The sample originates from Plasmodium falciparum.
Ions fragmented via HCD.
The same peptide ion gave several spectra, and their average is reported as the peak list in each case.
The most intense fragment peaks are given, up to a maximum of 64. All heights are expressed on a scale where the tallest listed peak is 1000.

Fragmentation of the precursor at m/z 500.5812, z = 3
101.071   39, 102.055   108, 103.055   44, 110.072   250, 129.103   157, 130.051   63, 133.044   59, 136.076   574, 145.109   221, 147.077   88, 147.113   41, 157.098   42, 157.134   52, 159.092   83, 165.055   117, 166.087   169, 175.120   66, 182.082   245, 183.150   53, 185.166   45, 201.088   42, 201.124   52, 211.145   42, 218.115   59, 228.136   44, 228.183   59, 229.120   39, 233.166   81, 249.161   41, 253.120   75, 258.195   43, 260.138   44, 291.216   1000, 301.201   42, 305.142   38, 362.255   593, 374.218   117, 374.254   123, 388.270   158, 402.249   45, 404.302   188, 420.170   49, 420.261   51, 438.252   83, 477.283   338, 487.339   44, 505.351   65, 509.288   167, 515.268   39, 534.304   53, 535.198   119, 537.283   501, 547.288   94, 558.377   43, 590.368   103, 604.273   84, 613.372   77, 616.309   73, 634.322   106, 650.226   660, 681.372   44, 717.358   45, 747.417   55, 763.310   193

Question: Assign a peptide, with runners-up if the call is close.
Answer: [+144.1021]-C[+57.0215]DDDIFLDAK[+144.1021] - near certain, 99%

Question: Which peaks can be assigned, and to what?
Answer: 291.216 (y1), 650.226 (b4), 362.255 (y2), 477.283 (y3), 145.109 (intact tag), 763.310 (b5), 535.198 (b3), 590.368 (y4), 133.044 (imm C(cam)), 420.170 (b2), 305.142 (b1)

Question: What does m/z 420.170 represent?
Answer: Ion: b2. m/z: 420.170. Corresponds to the first 2 residues (CD), charge 1+.

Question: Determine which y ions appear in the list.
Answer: y1, y2, y3 and y4.

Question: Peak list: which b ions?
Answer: b1, b2, b3, b4 and b5.